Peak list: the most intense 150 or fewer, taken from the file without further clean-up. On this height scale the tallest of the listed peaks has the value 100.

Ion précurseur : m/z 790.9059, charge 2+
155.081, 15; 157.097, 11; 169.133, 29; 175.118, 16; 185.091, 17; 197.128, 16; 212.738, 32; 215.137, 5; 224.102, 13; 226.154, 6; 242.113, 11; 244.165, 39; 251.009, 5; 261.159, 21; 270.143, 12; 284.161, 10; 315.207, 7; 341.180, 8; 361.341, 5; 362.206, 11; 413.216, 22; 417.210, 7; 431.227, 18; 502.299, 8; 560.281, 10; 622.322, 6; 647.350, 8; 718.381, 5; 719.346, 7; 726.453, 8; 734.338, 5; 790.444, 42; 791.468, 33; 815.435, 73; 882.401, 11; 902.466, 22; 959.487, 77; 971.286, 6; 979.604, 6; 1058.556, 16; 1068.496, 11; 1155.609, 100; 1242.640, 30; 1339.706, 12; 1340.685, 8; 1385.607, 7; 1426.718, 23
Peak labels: 175.118 y1 +R; 647.350 y6; 718.381 y7 +A; 815.435 y8 +P; 902.466 y9 +S; 959.487 y10 +G; 1058.556 y11 +V; 1155.609 y12 +P; 1242.640 y13 +S; 1426.718 y15 +SP; 155.081 b2 +GP; 242.113 b3 +S; 622.322 b7; 224.102 b3-H2O; 157.097 int. VG; 169.133 int. PV-CO; 185.091 int. PS; 197.128 int. PV; 284.161 int. SPV; 341.180 int. SPVG
ID: GPSPSPVGSPASVAQSR, probability 99%
Calculated mass: 1579.7954 Da | Precursor mass error: +1.1 ppm | Matched intensity: 58% | Bond coverage: 11 of 16 | Source protein: AT-rich interactive domain-containing protein 1A (ARID1A, O14497) | Organism: Homo sapiens | Precursor neutral mass: 1579.797 Da

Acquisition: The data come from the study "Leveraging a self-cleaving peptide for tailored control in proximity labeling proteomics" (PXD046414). Sample source (organism): Homo sapiens. Proteolysis was carried out with trypsin. Instrument: Q Exactive HF. Fragments with a clear isotope pattern were recalculated as singly charged ions.